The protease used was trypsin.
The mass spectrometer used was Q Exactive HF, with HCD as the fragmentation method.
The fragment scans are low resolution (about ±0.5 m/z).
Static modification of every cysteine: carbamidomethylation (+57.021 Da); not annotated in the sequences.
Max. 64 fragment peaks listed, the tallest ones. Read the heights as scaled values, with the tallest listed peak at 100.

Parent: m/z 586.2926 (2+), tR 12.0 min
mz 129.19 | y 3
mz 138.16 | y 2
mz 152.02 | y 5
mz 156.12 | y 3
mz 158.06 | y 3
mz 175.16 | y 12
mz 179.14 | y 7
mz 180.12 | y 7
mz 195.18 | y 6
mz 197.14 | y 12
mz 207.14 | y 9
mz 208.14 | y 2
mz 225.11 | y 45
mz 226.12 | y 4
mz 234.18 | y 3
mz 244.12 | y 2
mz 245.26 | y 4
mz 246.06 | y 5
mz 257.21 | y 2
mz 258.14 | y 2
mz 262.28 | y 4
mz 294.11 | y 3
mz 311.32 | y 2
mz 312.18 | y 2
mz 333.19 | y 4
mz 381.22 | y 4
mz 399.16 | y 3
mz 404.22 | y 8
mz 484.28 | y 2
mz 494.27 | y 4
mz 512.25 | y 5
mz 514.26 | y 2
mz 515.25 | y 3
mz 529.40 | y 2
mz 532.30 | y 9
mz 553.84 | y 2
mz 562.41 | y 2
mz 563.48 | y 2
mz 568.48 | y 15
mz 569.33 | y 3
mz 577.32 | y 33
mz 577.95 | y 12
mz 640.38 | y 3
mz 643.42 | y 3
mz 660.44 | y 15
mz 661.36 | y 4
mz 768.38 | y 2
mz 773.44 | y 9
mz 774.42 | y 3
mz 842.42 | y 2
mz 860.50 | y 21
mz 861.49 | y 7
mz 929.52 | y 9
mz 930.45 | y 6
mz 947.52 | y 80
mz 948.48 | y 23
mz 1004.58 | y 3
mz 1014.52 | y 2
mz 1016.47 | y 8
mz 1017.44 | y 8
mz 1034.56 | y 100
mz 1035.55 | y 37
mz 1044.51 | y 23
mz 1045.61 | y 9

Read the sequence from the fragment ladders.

With m/z 586.2926 and charge 2+, the precursor has a neutral mass of 1170.571 Da.

y ladder from the C-terminus, baseline water + proton = 19.018:
y1 175.16: +156.14 = R
y2 262.28: +87.12 = S
y3 333.19: +70.91 = A
y4 404.22: +71.03 = A
y5 532.30: +128.08 = K/Q
y6 660.44: +128.14 = K/Q
y7 773.44: +113.00 = L/I
y8 860.50: +87.06 = S
y9 947.52: +87.02 = S
y10 1034.56: +87.04 = S
Spacing between the final y ion and MH+: 137.02 = H

From a start of one proton (1.007), the b ions read from the N-terminal end:
b2 225.11: +224.10 = perhaps H + S (order unknown)
b4 399.16: +174.05 = a mass that would fit S + S
b5 512.25: +113.09 = L/I
b6 640.38: +128.13 = K/Q
b7 768.38: +128.00 = K/Q

Sequence matched: HSSSLQQAASR (theoretical mass 1170.574 Da). The mass differences alone cannot distinguish L from I or K from Q.

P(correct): 0.99
Marked peaks: y1-NH3 = 158.06, y1 = 175.16, a2 = 197.14, b2-H2O = 207.14, b2 = 225.11, y2-H2O = 244.12, y2 = 262.28, b3-H2O = 294.11, y3 = 333.19, b4-H2O = 381.22, b4 = 399.16, y4 = 404.22, a5 = 484.28, b5-H2O = 494.27, b5 = 512.25, y5-H2O = 514.26, y5-NH3 = 515.25, y5 = 532.30, p-H2O++ = 577.32, b6 = 640.38, y6-NH3 = 643.42, y6 = 660.44, y6 13C = 661.36, b7 = 768.38, y7 = 773.44, y7 13C = 774.42, y8-H2O = 842.42, y8 = 860.50, y8 13C = 861.49, y9-H2O = 929.52, y9 = 947.52, y9 13C = 948.48, y10-H2O = 1016.47, y10 = 1034.56, y10 13C = 1035.55